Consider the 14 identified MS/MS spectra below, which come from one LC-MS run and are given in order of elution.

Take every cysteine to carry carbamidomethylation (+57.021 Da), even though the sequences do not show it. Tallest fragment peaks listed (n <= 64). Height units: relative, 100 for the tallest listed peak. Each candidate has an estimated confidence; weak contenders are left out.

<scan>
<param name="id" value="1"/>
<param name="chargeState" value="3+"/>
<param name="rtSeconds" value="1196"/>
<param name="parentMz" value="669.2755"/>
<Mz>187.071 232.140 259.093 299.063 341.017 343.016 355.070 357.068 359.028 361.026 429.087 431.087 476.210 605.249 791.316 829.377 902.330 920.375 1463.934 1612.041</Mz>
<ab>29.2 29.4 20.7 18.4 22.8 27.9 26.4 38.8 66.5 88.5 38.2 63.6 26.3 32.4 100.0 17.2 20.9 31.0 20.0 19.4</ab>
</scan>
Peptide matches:
1. AKNAEQGEEEEGEEEDGR: 90%
Molecular formula: C77H120N24O39; Species: Cricetulus griseus
Peak labels:
232.14 y2
476.21 y4
605.25 y5
791.32 y7

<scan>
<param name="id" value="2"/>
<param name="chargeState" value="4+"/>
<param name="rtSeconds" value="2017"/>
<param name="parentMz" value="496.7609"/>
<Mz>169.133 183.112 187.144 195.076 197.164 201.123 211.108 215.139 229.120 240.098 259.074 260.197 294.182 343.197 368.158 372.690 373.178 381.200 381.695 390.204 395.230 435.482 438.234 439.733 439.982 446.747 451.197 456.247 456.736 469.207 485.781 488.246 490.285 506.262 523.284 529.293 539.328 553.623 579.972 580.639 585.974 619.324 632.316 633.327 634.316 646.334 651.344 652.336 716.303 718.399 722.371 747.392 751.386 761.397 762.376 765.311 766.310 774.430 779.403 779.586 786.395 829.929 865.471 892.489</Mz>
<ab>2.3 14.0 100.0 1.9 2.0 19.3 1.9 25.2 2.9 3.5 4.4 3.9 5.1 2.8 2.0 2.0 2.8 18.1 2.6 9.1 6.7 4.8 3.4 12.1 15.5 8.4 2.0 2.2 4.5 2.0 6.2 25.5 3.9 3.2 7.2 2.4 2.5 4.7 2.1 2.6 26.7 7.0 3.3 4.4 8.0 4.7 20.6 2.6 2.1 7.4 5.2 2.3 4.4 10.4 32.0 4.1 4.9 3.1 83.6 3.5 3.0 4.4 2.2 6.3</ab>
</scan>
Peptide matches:
1. EVPSKEEQSPVKAEVAEK: 90%
Molecular formula: C85H142N22O32
Peak labels:
201.12 a2
211.11 b2-H2O
229.12 b2
439.73 y16++++
439.98 y16++++ M+1
485.78 y9++
523.28 b5-H2O
529.29 y10++
553.62 y15+++
585.97 y16+++
646.33 y6
652.34 b6-H2O
722.37 y13++
774.43 y7
829.93 y15++
Another precursor seems to contribute: TLQQQTFK [z=2] - b2 215.14, y2 294.18, b3 343.20, y3 395.23, y5 651.34, y6 779.40, y7 892.49

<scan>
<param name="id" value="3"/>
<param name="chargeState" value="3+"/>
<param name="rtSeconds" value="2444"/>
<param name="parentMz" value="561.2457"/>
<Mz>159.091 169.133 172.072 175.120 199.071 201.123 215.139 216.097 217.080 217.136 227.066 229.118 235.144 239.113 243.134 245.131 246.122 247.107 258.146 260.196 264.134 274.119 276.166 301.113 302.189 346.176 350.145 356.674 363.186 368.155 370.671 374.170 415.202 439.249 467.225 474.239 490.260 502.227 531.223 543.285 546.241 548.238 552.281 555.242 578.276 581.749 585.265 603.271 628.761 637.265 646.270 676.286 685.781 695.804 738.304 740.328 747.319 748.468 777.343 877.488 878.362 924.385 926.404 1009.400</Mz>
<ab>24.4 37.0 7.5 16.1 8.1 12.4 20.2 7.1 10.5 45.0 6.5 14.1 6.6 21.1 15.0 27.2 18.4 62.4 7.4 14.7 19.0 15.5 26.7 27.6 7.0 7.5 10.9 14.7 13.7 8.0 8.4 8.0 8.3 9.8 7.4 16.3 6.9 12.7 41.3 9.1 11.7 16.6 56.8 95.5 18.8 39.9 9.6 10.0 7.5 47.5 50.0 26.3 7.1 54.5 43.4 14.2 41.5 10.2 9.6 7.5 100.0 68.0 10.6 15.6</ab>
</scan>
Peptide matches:
1. QYVETHWCSQSEK: 99%
Molecular formula: C72H104N20O25S; Species: Cricetulus griseus
Peak labels:
159.09 Imm-W
199.07 int SE-H2O
201.12 int VE-CO
216.10 int SQ
217.08 int SE
229.12 int VE
239.11 int TH
246.12 y4++
258.15 y2-H2O
264.13 a2
274.12 b2-H2O
350.15 int ETH-H2O
363.19 y3
368.16 int ETH
370.67 b6-H2O++
374.17 b3-NH3
467.23 int VETH
502.23 b4-H2O
531.22 y8++
555.24 p-H2O+++
578.28 y5
581.75 y9++
603.27 b5-H2O
637.27 y10-H2O++
646.27 y10++
695.80 y11++
738.30 y6
740.33 b6-H2O
924.39 y7
926.40 b7-H2O
Another precursor seems to contribute: LMMAQDEER [z=2] - y1 175.12, b2 245.13, y5 676.29, y6 747.32, y7 878.36, y8 1009.40

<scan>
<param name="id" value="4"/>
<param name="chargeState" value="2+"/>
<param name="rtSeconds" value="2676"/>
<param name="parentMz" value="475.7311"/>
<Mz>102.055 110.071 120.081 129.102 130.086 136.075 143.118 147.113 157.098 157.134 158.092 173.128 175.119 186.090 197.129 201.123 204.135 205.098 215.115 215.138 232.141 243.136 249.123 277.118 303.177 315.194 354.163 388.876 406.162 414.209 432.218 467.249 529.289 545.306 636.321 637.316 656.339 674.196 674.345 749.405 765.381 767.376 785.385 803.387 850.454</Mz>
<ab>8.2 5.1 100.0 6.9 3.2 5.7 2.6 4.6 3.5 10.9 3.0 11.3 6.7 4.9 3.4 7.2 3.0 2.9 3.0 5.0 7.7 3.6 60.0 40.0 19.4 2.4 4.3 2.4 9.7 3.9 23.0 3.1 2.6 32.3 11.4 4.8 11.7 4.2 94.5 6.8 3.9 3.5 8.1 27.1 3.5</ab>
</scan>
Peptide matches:
1. FEELEAGR: 99%
Molecular formula: C41H63N11O15
Peak labels:
102.06 Imm-E
120.08 Imm-F
158.09 y1-NH3
175.12 y1
215.12 y2-NH3
232.14 y2
249.12 a2
277.12 b2
303.18 y3
406.16 b3
414.21 y4-H2O
432.22 y4
545.31 y5
656.34 y6-H2O
674.35 y6
785.39 y7-H2O
803.39 y7

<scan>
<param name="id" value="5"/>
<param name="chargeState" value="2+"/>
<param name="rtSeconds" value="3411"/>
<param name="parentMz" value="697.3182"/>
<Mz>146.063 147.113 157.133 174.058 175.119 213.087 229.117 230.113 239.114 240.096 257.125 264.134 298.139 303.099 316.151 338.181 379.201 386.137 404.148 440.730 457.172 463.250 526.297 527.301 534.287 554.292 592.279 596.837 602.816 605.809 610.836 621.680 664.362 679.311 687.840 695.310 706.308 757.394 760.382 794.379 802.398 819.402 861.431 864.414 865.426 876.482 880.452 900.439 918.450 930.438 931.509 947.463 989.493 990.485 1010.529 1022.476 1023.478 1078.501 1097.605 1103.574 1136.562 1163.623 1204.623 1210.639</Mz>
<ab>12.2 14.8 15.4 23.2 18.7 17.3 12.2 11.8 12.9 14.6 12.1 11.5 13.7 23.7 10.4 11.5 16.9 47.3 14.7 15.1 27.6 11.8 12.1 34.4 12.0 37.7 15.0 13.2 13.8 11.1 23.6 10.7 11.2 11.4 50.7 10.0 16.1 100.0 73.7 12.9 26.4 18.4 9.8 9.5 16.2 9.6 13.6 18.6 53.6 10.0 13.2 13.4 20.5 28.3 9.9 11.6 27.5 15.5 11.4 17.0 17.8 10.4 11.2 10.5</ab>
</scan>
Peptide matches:
1. VSEMQLNAMDQK: 90%
Molecular formula: C56H96N16O21S2
Peak labels:
147.11 y1
298.14 b3-H2O
316.15 b3
592.28 y5
819.40 y7
930.44 y8-NH3
947.46 y8
1078.50 y9

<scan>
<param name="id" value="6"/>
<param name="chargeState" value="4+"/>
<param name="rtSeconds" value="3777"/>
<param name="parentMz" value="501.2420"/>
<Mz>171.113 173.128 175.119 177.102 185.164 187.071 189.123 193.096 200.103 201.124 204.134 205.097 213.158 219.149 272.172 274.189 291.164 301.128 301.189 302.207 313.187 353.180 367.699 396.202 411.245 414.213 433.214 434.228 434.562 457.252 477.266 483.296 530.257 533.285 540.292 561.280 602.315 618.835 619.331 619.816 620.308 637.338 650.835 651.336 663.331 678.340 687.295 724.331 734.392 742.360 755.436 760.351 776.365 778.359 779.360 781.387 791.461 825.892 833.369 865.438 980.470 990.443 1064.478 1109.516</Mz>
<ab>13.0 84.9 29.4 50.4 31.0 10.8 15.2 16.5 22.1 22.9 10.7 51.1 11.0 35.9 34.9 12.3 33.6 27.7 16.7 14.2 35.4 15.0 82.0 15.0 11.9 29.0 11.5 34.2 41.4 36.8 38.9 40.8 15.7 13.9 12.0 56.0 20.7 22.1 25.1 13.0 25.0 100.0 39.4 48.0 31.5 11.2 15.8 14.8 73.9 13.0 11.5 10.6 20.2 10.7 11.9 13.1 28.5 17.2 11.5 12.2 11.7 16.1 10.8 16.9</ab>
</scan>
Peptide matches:
1. FGFVDAQKEDMPPEHVR: 99%
Molecular formula: C89H132N24O27S
Peak labels:
175.12 y1
177.10 a2
205.10 b2
274.19 y2
367.70 y6++
411.25 y3
433.21 y7++
540.29 y4
619.33 y5-H2O
620.31 y5-NH3
637.34 y5
734.39 y6
776.37 y13++
825.89 y14++
865.44 y7
980.47 y8
1109.52 y9
Another precursor seems to contribute: HYLFYDGESVSGK [z=3] - y2 204.13, y3 291.16, b2 301.13, b3 414.21, y5 477.27, b4 561.28, y7 663.33, y8 778.36

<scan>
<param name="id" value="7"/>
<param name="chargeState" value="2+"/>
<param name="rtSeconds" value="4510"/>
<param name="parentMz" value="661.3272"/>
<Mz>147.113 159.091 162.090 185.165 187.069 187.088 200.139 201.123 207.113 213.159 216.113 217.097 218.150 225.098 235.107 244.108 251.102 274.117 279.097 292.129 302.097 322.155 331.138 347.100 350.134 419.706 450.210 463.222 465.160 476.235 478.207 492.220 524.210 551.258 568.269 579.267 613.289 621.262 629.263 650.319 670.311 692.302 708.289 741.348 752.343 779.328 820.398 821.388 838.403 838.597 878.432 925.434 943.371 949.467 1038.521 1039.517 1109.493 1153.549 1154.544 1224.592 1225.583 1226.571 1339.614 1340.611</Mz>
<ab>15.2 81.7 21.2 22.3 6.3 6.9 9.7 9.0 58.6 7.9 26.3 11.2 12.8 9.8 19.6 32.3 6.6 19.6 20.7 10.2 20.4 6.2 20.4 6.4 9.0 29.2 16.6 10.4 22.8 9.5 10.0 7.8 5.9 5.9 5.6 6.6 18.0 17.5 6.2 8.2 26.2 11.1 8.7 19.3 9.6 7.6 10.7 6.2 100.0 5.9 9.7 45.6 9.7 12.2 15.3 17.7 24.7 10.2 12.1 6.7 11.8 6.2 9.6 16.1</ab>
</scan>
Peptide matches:
1. LVCADIADVSMK: 90%
Molecular formula: C55H96N14O19S2
Peak labels:
147.11 y1
185.17 a2
213.16 b2
650.32 y6
878.43 y8
949.47 y9
1109.49 y10
Another precursor seems to contribute: FSGWYDADLSPAGHEEAK [z=3] - y2 218.15, b2 235.11, b3 292.13, y4 476.24, b4 478.21, y6 670.31, y7 741.35, y8 838.40, y9 925.43, y10 1038.52, y11 1153.55, y12 1224.59, y13 1339.61

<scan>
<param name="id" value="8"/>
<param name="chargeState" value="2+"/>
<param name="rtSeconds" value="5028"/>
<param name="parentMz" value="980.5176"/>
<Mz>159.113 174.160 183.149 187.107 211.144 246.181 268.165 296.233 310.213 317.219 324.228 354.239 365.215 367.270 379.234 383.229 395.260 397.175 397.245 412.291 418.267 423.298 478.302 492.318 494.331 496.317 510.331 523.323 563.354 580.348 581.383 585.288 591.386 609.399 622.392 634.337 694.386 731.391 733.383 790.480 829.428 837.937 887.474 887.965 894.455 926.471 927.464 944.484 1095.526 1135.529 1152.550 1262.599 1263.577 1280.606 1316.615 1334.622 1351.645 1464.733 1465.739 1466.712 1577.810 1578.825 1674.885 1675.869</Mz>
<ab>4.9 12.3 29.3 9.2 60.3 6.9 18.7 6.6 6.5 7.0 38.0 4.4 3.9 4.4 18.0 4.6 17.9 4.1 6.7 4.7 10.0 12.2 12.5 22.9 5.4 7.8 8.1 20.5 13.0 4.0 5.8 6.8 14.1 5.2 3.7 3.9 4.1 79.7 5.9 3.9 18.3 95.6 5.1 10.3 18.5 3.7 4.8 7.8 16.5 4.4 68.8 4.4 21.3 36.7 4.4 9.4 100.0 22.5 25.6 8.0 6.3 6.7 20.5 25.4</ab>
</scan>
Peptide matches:
1. VSVPLIAQGNSYPSETAVK: 99%
Molecular formula: C87H142N22O29
Peak labels:
159.11 a2
183.15 int PL-CO
187.11 b2
211.14 int PL
246.18 y2
268.17 b3-H2O
310.21 int VPL
317.22 y3
324.23 int PLI
365.22 b4-H2O
383.23 b4
397.25 int SVPL
418.27 y4
423.30 int VPLI
478.30 b5-H2O
496.32 b5
523.32 int PLIAQ
580.35 int PLIAQG
585.29 int PSETAV
591.39 b6-H2O
609.40 b6
634.34 y6
731.39 y7
790.48 b8-H2O
829.43 y16-NH3++
837.94 y16++
887.47 y17++
894.46 y8
1095.53 y10
1135.53 y11-NH3
1152.55 y11
1262.60 y12-H2O
1263.58 y12-NH3
1280.61 y12
1334.62 y13-NH3
1351.65 y13
1464.73 y14
1465.74 y14 M+1
1577.81 y15
1578.83 y15 M+1
1674.89 y16

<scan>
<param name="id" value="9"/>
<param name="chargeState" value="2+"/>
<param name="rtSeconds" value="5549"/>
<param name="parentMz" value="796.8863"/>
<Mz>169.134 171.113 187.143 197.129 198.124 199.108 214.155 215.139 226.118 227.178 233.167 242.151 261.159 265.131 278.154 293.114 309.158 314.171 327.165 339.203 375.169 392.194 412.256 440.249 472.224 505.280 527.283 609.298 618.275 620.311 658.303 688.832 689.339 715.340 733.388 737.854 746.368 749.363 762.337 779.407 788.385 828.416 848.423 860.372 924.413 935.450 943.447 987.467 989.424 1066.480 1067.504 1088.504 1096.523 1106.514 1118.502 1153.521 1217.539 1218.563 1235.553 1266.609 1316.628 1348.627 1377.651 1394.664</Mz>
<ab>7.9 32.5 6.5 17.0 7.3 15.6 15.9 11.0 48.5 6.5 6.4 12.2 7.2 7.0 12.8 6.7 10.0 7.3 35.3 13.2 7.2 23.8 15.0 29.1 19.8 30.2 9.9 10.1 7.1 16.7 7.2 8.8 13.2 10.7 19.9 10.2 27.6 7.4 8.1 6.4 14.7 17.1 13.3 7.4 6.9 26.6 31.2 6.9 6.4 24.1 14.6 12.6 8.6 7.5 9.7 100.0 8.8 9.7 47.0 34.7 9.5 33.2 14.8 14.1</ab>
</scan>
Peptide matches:
1. TPQISMSDIDLNMK: 99%
Molecular formula: C66H113N17O24S2
Peak labels:
171.11 a2
198.12 int PQ-CO
199.11 b2
214.16 int QI-CO
226.12 int PQ
242.15 int QI
278.15 y2
309.16 b3-H2O
327.17 b3
339.20 int PQI
375.17 y3-NH3
392.19 y3
412.26 a4
440.25 b4
505.28 y4
527.28 b5
620.31 y5
688.83 y12-H2O++
689.34 y12-H2O++ M+1
733.39 y6
737.85 y13-NH3++
746.37 y13++
788.39 p-NH3++
848.42 y7
860.37 b8
935.45 y8
1066.48 y9
1088.50 b10
1153.52 y10
1266.61 y11
1377.65 y12-NH3
1394.66 y12

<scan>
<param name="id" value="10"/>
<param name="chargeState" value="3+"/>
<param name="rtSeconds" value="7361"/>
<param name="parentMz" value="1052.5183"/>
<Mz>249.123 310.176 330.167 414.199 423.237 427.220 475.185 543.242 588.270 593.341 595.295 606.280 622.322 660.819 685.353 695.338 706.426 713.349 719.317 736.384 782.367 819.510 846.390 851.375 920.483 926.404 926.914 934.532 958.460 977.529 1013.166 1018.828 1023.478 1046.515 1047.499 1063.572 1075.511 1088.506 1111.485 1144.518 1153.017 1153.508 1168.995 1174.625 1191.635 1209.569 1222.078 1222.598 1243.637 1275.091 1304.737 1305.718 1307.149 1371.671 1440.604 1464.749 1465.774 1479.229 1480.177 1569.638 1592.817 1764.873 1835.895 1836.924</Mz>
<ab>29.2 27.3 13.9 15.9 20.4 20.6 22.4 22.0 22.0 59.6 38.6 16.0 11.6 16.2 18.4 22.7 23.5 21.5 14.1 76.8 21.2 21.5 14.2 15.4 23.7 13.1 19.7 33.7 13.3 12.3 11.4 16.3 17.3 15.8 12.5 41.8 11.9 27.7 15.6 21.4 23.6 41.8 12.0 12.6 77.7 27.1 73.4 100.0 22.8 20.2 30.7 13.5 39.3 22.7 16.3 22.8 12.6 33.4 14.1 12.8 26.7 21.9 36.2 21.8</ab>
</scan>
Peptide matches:
1. TPSQEGLPLEHMAGDQCIQEDLLGLTFR: 90%
Molecular formula: C135H215N37O46S2; Species: Cricetulus griseus
Peak labels:
249.12 int TF
414.20 b4
423.24 y3
543.24 b5
593.34 y5
595.30 b11++
660.82 b12++
685.35 a7
695.34 b7-H2O
706.43 y6
713.35 b7
782.37 b15++
819.51 y7
846.39 b16++
926.40 b17++
934.53 y8
1018.83 y27+++
1046.52 p-H2O+++
1063.57 y9
1111.49 b20++
1169.00 b21++
1174.63 y10-NH3
1191.64 y10
1222.08 y21++
1304.74 y11
1307.15 y23++
1371.67 y24++
1464.75 y12
1479.23 y26++
1592.82 y13
1764.87 y15
1835.90 y16
Another precursor seems to contribute: EFTDLMIEMEDQTNDVHEAGIPTLDYK [z=3] - y2 310.18, b5 606.28, y6 736.38, y9 977.53, y11 1243.64

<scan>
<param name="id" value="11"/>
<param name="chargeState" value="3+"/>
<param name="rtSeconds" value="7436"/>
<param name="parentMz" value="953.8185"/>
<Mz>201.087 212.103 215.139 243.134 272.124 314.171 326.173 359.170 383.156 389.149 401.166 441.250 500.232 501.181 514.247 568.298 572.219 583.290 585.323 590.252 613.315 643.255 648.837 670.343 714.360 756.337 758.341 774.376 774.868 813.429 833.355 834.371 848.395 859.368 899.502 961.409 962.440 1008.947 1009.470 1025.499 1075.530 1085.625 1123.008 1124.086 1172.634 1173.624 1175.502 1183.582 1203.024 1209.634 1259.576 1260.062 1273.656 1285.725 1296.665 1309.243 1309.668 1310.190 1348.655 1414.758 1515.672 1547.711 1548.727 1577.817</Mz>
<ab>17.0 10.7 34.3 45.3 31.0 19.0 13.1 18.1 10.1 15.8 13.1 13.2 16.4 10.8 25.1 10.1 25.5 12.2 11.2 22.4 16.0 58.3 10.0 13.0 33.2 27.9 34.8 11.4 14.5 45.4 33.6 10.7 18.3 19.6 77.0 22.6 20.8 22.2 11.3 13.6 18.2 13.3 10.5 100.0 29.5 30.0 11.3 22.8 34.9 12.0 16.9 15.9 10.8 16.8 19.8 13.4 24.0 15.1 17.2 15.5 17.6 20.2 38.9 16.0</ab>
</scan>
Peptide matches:
1. LEAEAVPEVSEKYEISSVPTFLFFK: 90%
Molecular formula: C135H203N27O41
Peak labels:
215.14 a2
243.13 b2
272.12 int AEA
314.17 b3
326.17 int VPE
401.17 int EAEA
441.25 y3
514.25 b5
585.32 a6
613.32 b6
670.34 int PEVSEK
714.36 b13-H2O++
899.50 y7
1025.50 b10
1124.09 y19++
1172.63 y10
1173.62 y20++
1273.66 y22++
1285.73 y11
1348.66 b24-NH3++
1414.76 y12
1577.82 y13
Another precursor seems to contribute: IMRPTDVPDTGLLCDLLWSDPDKDVQGWGENDR [z=4] - y5 590.25, b7 813.43, y7 833.36, y8 961.41, y10 1175.50, b11 1183.58, b12 1296.67, y13 1515.67

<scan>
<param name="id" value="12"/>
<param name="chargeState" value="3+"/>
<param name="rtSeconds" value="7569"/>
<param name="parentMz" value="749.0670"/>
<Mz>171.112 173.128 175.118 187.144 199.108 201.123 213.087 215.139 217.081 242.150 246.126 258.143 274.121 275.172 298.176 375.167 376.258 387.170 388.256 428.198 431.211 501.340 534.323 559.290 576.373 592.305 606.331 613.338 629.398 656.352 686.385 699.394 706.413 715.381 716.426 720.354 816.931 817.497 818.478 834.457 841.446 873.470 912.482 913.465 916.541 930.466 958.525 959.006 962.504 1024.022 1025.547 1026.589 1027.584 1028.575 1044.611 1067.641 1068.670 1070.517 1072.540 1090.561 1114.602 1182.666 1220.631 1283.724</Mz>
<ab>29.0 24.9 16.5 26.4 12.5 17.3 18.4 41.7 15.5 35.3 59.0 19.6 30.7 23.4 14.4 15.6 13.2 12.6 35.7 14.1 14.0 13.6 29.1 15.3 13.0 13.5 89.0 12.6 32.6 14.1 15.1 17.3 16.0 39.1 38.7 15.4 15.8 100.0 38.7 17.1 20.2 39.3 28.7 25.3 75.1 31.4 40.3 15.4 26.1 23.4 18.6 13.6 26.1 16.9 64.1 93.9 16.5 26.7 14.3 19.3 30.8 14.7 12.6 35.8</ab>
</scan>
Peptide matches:
1. CLTALEELGTLQVTSQILQK: 90%
Molecular formula: C97H169N25O33S
Peak labels:
246.13 a2
258.14 y2-NH3
274.12 b2
275.17 y2
375.17 b3
388.26 y3
428.20 b4-H2O
501.34 y4
559.29 b5
629.40 y5
699.39 y6-NH3
706.41 y13-NH3++
716.43 y6
916.54 y8
930.47 b8
1026.59 y9-H2O
1027.58 y9-NH3
1044.61 y9
1070.52 b10-H2O
Another precursor seems to contribute: LTTDPDLILEVLR [z=2] - y1 175.12, b2 215.14, b4 431.21, y9 1067.64, y10 1182.67, y11 1283.72

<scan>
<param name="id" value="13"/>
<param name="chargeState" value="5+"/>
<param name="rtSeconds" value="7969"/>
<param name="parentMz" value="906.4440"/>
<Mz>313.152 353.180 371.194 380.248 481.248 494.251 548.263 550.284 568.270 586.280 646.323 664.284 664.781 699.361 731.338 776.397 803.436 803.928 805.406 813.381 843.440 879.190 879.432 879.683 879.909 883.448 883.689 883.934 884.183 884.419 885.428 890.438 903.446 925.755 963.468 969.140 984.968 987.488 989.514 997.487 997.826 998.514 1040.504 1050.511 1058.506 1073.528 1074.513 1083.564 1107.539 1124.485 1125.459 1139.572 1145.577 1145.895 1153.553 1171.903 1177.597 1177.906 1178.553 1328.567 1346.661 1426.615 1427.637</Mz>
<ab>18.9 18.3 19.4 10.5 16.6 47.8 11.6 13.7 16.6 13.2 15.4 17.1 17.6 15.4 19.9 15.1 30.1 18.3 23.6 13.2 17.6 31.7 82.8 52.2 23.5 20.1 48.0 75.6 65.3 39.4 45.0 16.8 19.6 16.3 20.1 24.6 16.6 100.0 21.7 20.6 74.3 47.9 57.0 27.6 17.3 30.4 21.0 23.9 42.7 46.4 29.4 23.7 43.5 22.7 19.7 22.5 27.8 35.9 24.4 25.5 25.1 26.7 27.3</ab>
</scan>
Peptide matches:
1. ELQQSLGELPNTVESLQEQVHSLLSQDHAQAMPPQDFLDR: 90%
Molecular formula: C194H307N55O68S
Peak labels:
313.15 int PNT
353.18 b3-H2O
371.19 b3
481.25 b4-H2O
494.25 y8++
568.27 b5-H2O
586.28 b5
699.36 b6
885.43 b8
890.44 y7
984.97 y17++
987.49 y8
997.49 y26+++
998.51 b9
1040.50 y27+++
1073.53 y28+++
1153.55 y20++

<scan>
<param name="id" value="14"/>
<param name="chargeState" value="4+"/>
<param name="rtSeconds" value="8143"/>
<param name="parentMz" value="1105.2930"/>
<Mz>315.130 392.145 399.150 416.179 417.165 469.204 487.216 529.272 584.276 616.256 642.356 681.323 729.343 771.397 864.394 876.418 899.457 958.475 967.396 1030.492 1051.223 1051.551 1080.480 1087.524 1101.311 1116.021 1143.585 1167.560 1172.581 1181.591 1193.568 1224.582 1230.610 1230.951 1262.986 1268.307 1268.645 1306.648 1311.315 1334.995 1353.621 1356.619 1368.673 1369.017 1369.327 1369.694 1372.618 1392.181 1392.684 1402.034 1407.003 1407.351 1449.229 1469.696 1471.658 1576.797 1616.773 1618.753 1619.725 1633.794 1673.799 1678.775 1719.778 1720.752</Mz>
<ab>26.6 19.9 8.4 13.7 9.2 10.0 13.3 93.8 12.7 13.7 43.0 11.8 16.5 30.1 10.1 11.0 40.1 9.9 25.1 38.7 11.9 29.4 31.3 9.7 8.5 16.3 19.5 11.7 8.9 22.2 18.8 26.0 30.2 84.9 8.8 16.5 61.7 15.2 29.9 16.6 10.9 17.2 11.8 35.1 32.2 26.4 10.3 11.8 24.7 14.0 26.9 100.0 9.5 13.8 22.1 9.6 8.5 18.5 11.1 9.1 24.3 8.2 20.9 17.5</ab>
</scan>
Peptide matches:
1. AQDTAELFFEDVRLPASALLGEENKGFYYLMQELPQER: 99%
Molecular formula: C199H301N49O63S
Peak labels:
315.13 b3
392.15 int FED
399.15 b4-NH3
416.18 b4
469.20 b5-H2O
487.22 b5
529.27 y4
616.26 b6
642.36 y5
729.34 b7
771.40 y6
876.42 b8
899.46 y7
958.48 y15++
1030.49 y8
1051.22 y27+++
1051.55 y27+++ M+1
1087.52 y17++
1116.02 y18++
1143.59 y9
1172.58 y19++
1181.59 y30+++
1230.61 y31+++
1230.95 y31+++ M+1
1268.31 y32+++
1268.65 y32+++ M+1
1306.65 y10
1311.32 y33+++
1335.00 y34+++
1368.67 y35+++
1369.02 y35+++ M+1
1392.18 y24++
1392.68 b26-H2O++
1407.00 y36+++
1469.70 y11
1616.77 y12
1618.75 b14-NH3
1673.80 y13

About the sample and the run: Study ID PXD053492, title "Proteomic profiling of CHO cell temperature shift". In terms of species, the sample is from Cricetulus griseus. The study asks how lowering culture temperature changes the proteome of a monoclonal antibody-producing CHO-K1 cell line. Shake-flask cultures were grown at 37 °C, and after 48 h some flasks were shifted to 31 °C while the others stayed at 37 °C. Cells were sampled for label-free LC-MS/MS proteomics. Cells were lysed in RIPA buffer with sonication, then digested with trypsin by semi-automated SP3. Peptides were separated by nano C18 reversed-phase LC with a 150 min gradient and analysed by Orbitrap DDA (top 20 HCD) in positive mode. Sample conditions: strain: CHO-K1 (monoclonal antibody producing); material: cells; medium: SFM-II; treatment: 37 °C (no shift). For digestion, trypsin was used. MS/MS on Orbitrap Eclipse, fragmentation by HCD.